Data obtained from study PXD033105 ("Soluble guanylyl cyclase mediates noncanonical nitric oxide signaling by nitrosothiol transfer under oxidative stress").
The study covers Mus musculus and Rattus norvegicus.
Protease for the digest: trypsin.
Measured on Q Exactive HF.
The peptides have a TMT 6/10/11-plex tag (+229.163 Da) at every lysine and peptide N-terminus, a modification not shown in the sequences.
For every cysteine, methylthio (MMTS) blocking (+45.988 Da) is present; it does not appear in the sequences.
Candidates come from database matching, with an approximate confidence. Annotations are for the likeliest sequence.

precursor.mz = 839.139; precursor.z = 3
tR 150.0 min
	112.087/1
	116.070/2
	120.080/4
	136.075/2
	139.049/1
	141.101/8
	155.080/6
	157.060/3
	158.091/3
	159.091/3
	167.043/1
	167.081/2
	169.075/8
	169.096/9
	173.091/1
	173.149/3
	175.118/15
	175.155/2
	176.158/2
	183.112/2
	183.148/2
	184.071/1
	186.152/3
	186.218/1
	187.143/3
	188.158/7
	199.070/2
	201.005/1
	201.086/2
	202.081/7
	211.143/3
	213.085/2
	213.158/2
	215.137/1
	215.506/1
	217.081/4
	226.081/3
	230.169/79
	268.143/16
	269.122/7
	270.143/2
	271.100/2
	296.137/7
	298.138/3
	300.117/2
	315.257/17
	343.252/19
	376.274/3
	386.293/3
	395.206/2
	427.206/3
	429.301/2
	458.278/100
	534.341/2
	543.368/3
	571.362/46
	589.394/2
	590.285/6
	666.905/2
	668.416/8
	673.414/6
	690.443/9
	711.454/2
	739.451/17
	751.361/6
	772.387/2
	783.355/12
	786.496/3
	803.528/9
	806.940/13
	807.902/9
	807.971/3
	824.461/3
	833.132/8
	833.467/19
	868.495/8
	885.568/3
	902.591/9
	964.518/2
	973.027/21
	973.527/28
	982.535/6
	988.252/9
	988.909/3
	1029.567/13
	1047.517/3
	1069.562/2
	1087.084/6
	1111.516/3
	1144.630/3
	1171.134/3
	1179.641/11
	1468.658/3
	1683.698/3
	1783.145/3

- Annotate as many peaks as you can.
  y1 +R = 175.118, y3 +GK = 589.394, y4 +T = 690.443, y5 +I = 803.528, y6 +V = 902.591, y10^2 = 666.905, y13^2 +NSN = 824.461, y16^2 +PAE = 973.027, y17^2 +L = 1029.567, y18^2 +D = 1087.084, b1 +I = 343.252, b2 +D = 458.278, b3 +L = 571.362, b4 +P = 668.416, b5 +A = 739.451, b6 +E = 868.495, b7 +N = 982.535, b8 +S = 1069.562, b18^2 = 1171.134, y1-NH3 = 158.091, y4-NH3 = 673.414, y5-NH3 = 786.496, y6-NH3 = 885.568, b7-H2O = 964.518, a1 = 315.257, a3 = 543.368, a5 = 711.454, precursor-H2O^3 = 833.132, precursor-NH3^3 = 833.467, int. PA-CO = 141.101, int. PA = 169.096, int. AE-CO = 173.091, int. LP-CO = 183.148, int. NS-H2O = 184.071, int. TI-CO = 187.143, int. SE-H2O = 199.070, int. AE = 201.086, int. NS = 202.081, int. LP = 211.143, int. IV = 213.158, int. TI = 215.137, int. SE = 217.081, int. PAE = 298.138, Imm-R-NH3 = 112.087, tag ion = 230.169, y16^2 M+1 = 973.527

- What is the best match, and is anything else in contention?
  IDLPAENSNSETIVITGKR, near certain, 99%

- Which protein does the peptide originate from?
  Vigilin (Hdlbp, Q9Z1A6, Rattus norvegicus), residues 615 to 633.

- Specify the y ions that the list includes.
  y1, y3, y4, y5, y6, y10, y13, y16, y17 and y18.